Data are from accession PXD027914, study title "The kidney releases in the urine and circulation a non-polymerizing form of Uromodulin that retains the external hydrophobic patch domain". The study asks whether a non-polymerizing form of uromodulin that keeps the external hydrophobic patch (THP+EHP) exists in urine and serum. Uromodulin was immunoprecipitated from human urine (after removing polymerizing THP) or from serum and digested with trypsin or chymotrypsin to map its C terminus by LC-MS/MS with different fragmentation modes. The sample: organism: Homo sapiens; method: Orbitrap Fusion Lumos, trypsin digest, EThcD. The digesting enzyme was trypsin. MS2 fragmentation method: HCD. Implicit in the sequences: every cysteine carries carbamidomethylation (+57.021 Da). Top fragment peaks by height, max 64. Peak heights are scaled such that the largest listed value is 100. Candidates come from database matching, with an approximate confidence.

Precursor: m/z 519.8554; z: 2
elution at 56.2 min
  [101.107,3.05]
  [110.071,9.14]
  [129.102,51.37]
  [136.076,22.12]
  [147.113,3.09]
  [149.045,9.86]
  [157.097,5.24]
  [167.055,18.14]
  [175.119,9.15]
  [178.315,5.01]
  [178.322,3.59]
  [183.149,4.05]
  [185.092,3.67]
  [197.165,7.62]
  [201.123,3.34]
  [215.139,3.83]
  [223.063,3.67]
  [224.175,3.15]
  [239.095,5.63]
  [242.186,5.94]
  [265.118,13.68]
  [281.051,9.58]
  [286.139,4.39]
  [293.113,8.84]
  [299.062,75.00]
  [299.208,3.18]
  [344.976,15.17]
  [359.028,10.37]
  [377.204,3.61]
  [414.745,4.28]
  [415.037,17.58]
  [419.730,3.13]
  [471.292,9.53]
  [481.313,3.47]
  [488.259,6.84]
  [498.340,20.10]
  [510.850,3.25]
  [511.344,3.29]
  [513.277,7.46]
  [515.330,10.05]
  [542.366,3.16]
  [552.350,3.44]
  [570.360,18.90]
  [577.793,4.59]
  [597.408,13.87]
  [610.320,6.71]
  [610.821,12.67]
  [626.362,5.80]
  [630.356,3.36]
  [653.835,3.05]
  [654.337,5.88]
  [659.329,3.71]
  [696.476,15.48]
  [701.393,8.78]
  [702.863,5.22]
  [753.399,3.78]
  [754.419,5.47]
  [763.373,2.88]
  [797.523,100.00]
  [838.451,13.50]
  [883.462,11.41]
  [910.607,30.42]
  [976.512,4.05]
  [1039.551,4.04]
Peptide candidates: {"KITVVPILR": 0.99}
Modified residues: none
Molecular formula: C49H91N13O11
Calculated mass: 1037.6961 Da
Precursor error: +0.1 ppm
Explained intensity: 30%
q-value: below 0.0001
Measured neutral mass: 1037.696 Da
Residues the ladder does not order: P6-L8
Marked peaks: 175.12 [y1+] | 498.34 [y4+] | 597.41 [y5+] | 299.21 [y5++] | 696.48 [y6+] | 797.52 [y7+] | 910.61 [y8+] | 242.19 [b2+] | 481.31 [y4-NH3+] | 224.18 [b2-H2O+] | 101.11 [a1+] | 510.85 [precursor-H2O++] | 511.34 [precursor-NH3++]
Likely also present: KAVTAVVPSPFHHADAGVLR, 4+, precursor 518.79. Ions: 471.29 [b5+] | 515.33 [y5+] | 570.36 [b6+] | 630.36 [y6+] | 701.39 [y7+] | 838.45 [y8+]